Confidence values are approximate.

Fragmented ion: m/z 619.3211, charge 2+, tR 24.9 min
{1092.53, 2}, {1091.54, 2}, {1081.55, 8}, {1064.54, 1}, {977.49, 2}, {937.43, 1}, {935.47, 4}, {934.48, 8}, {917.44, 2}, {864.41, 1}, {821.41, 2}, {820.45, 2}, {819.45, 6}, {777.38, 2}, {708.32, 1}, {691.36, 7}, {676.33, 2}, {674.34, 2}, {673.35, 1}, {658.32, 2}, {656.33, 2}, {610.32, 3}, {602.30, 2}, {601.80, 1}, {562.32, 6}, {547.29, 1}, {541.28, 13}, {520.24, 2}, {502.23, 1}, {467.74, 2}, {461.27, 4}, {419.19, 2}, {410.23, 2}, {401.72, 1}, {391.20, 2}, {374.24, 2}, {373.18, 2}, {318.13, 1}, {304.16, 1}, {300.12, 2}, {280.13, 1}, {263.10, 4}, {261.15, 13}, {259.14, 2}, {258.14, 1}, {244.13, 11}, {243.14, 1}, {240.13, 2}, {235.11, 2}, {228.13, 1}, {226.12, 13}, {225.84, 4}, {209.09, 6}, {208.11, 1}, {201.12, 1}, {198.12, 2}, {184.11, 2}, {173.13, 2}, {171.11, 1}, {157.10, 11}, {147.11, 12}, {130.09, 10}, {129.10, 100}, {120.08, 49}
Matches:
- GVFDKETSLNK (99%)
Modified residues: none | Molecular formula: C54H88N14O19 | Precursor error: -5.9 ppm | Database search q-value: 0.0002 | Protein: Nuclear factor related to kappa-B-binding protein (NFRKB, Q6P4R8) | Protein positions: 552-562 | Taxon: Homo sapiens | Neutral mass: 1236.628 Da
Fragment assignments:
{1092.53, 2} "unassigned", {1091.54, 2} "b10+", {1081.55, 8} "y9+", {1064.54, 1} "y9-NH3+", {977.49, 2} "b9+", {937.43, 1} "unassigned", {935.47, 4} "unassigned", {934.48, 8} "y8+", {917.44, 2} "unassigned", {864.41, 1} "b8+", {821.41, 2} "unassigned", {820.45, 2} "unassigned", {819.45, 6} "y7+", {777.38, 2} "b7+", {708.32, 1} "unassigned", {691.36, 7} "y6+", {676.33, 2} "b6+", {674.34, 2} "y6-NH3+", {673.35, 1} "y6-H2O+", {658.32, 2} "b6-H2O+", {656.33, 2} "unassigned", {610.32, 3} "precursor-H2O++", {602.30, 2} "unassigned", {601.80, 1} "unassigned", {562.32, 6} "y5+", {547.29, 1} "b5+", {541.28, 13} "y9++", {520.24, 2} "internal FDKE", {502.23, 1} "unassigned", {467.74, 2} "y8++", {461.27, 4} "y4+", {419.19, 2} "b4+", {410.23, 2} "y7++", {401.72, 1} "y7-NH3++", {391.20, 2} "a4+", {374.24, 2} "y3+", {373.18, 2} "unassigned", {318.13, 1} "internal ETS", {304.16, 1} "b3+", {300.12, 2} "internal ETS-H2O", {280.13, 1} "unassigned", {263.10, 4} "internal FD", {261.15, 13} "y2+", {259.14, 2} "unassigned", {258.14, 1} "internal KE", {244.13, 11} "y2-NH3+", {243.14, 1} "y2-H2O+", {240.13, 2} "internal KE-H2O", {235.11, 2} "internal FD-CO", {228.13, 1} "internal LN", {226.12, 13} "unassigned", {225.84, 4} "unassigned", {209.09, 6} "unassigned", {208.11, 1} "unassigned", {201.12, 1} "internal SL", {198.12, 2} "unassigned", {184.11, 2} "unassigned", {173.13, 2} "internal SL-CO", {171.11, 1} "unassigned", {157.10, 11} "b2+", {147.11, 12} "y1+", {130.09, 10} "y1-NH3+", {129.10, 100} "a2+", {120.08, 49} "Imm-F"

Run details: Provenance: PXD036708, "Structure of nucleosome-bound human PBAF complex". Organism(s): Homo sapiens. Structural study of the recombinant 13-subunit human PBAF chromatin remodeling complex bound to an in vitro acetylated nucleosome in the ADP-BeF3 state. Cross-linking mass spectrometry of the PBAF-nucleosome complex supported cryo-EM model building; the three runs are repeat injections of one cross-linked sample. Recorded for this sample: strain: Expi293F; material: purified recombinant PBAF complex bound to acetylated nucleosome; treatment: DSS cross-linking with ADP-BeF3. The digesting enzyme was trypsin. Instrument used: Q Exactive. Fragmentation used: HCD.